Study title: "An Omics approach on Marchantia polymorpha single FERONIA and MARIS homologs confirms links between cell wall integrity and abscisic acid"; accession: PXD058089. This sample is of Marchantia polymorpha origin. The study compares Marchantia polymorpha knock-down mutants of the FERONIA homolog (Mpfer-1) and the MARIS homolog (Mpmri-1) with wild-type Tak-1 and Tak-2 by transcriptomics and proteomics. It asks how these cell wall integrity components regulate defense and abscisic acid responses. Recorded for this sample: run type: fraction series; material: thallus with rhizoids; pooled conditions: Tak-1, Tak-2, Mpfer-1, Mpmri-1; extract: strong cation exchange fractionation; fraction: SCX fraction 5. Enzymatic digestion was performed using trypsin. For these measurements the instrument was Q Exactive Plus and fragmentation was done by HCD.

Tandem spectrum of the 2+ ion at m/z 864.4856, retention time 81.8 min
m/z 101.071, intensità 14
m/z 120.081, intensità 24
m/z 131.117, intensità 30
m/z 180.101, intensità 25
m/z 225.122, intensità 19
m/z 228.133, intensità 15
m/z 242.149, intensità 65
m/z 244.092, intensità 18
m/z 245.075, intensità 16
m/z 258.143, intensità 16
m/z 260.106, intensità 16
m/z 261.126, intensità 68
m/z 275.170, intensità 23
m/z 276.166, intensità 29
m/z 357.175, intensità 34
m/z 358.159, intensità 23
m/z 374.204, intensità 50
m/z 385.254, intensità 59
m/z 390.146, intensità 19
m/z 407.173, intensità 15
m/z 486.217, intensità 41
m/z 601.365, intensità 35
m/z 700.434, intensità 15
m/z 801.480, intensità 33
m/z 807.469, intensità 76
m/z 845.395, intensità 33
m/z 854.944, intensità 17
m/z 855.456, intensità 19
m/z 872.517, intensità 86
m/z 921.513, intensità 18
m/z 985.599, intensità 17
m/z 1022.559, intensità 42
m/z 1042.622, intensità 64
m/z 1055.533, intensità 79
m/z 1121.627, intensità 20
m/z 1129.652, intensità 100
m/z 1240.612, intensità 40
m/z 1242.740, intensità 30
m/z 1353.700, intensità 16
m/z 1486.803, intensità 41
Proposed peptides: {"LQDELSGIATVNLVQK": 0.90}
Order taken from the database: L1-Q2, N12-V14, Q15-K16
Peaks accounted for:
- y11+, 1129.652
- y8+, 872.517
- b2+, 242.149
- y10+, 1042.622
- y14+, 1486.803
- b4+, 486.217
- y5+, 601.365
- b3+, 357.175
- y7+, 801.480
- y12+, 1242.740
- int DEL, 358.159
- y2+, 275.170
- b2-NH3+, 225.122
- int QD, 244.092
- y9+, 985.599
- int DE, 245.075
- y2-NH3+, 258.143
- int NL, 228.133
- y6+, 700.434
- imm Q, 101.071
Probable co-eluting peptide: QMFAQVTNPPIDPIR (2+, m/z 863.95): b2+ 260.106, y3+ 385.254, b3+ 407.173, y7+ 807.469, y8+ 921.513, y9+ 1022.559, y10+ 1121.627